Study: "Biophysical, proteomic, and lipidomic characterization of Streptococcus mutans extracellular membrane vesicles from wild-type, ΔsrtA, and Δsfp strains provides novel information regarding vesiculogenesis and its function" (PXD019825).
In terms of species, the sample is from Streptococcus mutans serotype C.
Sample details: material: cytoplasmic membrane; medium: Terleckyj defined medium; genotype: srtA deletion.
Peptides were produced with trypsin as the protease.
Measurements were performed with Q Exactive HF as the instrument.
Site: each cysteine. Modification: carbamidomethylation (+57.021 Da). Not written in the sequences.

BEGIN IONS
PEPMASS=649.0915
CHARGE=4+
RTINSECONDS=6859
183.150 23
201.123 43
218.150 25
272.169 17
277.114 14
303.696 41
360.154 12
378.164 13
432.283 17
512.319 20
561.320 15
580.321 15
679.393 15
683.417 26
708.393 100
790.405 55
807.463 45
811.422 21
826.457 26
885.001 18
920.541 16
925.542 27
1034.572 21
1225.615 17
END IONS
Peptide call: NKGLVYDIEGNQDINLVFETIAK
Match probability: 90%
Mods: none
Chemical formula: C116H185N29O38
Calculated monoisotopic mass: 2592.3435 Da
Precursor mass error: -2.6 ppm
Backbone bonds with an ion: 9 of 22
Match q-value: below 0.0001
From protein: Adenylate kinase (adk, Q8DS33)
Protein positions: 184-206
Protein's organism: Streptococcus mutans
Neutral mass: 2592.337 Da
Residues the ladder does not order: N1-V5, Y6-D7, I8-I14, T20-I21, A22-K23
Assignments: 218.150 y2, 432.283 y4, 561.320 y5, 708.393 y6, 807.463 y7, 920.541 y8, 1034.572 y9, 512.319 b5, 790.405 b7, 201.123 y2-NH3, 272.169 a3, 378.164 int VYD